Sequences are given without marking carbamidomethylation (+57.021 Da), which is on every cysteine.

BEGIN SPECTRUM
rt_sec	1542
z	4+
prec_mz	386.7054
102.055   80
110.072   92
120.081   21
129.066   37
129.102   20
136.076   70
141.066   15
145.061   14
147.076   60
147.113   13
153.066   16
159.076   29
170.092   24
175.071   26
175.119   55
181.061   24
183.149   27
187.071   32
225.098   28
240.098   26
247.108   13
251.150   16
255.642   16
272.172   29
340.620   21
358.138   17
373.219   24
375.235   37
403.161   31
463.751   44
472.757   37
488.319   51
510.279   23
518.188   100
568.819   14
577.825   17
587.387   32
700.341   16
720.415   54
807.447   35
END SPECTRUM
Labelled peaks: 110.072 -> H immonium, 147.076 -> a2, 175.071 -> b2, 175.119 -> y1, 255.642 -> y4^2+, 272.172 -> y2, 373.219 -> y3, 463.751 -> y8-H2O^2+, 472.757 -> y8^2+, 510.279 -> y4, 568.819 -> y10-H2O^2+, 577.825 -> y10^2+, 720.415 -> y6, 807.447 -> y7
Top hit: SSGGTPLHSPLHTPR
Probability correct: 0.99
Alternative assignments: none
Molecular formula: C66H106N22O21
Monoisotopic mass: 1542.7903 Da
Backbone bonds with an ion: 9 of 14
Protein match: Serine/threonine-protein kinase BRSK1 (Brsk1, Q5RJI5)
Neutral mass: 1542.792 Da

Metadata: Source species: Mus musculus. The protein sample was treated with trypsin for digestion. The experiment used Q Exactive HF as its mass spectrometer.